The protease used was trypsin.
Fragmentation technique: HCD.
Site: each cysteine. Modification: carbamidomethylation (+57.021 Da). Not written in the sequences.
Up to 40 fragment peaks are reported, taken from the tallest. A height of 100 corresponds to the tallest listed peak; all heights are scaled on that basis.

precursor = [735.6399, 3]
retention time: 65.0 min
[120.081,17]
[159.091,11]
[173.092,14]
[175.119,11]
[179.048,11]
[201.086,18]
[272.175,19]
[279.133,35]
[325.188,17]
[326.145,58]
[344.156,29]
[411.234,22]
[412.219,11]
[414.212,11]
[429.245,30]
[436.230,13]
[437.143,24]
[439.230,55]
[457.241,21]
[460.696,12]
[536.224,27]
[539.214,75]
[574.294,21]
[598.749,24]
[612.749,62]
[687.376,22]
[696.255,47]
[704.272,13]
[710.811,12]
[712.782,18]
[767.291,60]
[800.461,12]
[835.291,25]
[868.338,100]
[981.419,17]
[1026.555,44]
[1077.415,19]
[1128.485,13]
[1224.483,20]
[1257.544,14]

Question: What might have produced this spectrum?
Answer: DDDTNHHIEFITACSNCR (confidence 99%)

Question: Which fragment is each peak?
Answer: 120.08 imm(F) | 173.09 internal TA | 175.12 y1 | 536.22 y4 | 539.21 b9^2+ | 612.75 b10^2+ | 696.26 y5 | 710.81 b12-H2O^2+ | 767.29 y6 | 835.29 b7 | 868.34 y7 | 981.42 y8 | 1077.42 b9 | 1128.49 y9 | 1224.48 b10 | 1257.54 y10